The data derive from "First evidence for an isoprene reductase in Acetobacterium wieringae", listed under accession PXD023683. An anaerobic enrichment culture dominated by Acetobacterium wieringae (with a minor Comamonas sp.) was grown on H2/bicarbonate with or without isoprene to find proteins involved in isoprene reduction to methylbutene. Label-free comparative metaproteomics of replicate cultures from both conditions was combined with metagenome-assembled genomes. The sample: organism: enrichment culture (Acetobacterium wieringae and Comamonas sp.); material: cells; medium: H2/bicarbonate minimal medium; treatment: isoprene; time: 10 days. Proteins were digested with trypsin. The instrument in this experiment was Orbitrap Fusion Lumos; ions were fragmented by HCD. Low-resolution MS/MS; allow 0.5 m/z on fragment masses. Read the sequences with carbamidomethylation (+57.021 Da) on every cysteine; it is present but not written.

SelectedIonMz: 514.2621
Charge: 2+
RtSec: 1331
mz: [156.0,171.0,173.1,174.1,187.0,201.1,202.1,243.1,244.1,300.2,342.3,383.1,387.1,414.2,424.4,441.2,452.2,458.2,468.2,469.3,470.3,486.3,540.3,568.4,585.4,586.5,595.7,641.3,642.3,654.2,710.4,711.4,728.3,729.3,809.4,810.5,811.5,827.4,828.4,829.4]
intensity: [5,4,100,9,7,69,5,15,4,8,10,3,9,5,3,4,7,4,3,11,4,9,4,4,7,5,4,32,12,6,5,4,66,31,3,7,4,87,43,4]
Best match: TVVSGNQVSH (confidence 99%)
Modifications: none; Mass error: +0.2 ppm; Intensity explained: 84%; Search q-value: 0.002; Observed mass: 1026.510 Da; Specificity: one end was not made by the enzyme; Order not fixed by the main ion series: T1-V2, G5-N6
Fragment ions:
| m/z | ion |
|---|---|
| 156.0 | y1 |
| 173.1 | a2 |
| 201.1 | b2 |
| 243.1 | y2 |
| 300.2 | b3 |
| 342.3 | y3 |
| 387.1 | b4 |
| 414.2 | y8++ |
| 452.2 | y4-H2O |
| 470.3 | y4 |
| 540.3 | b6-H2O |
| 641.3 | y6 |
| 642.3 | y6 isotope |
| 710.4 | y7-H2O |
| 728.3 | y7 |
| 729.3 | y7 isotope |
| 809.4 | y8-H2O |
| 810.5 | y8-NH3 |
| 811.5 | y8-NH3 isotope |
| 827.4 | y8 |
| 828.4 | y8 isotope |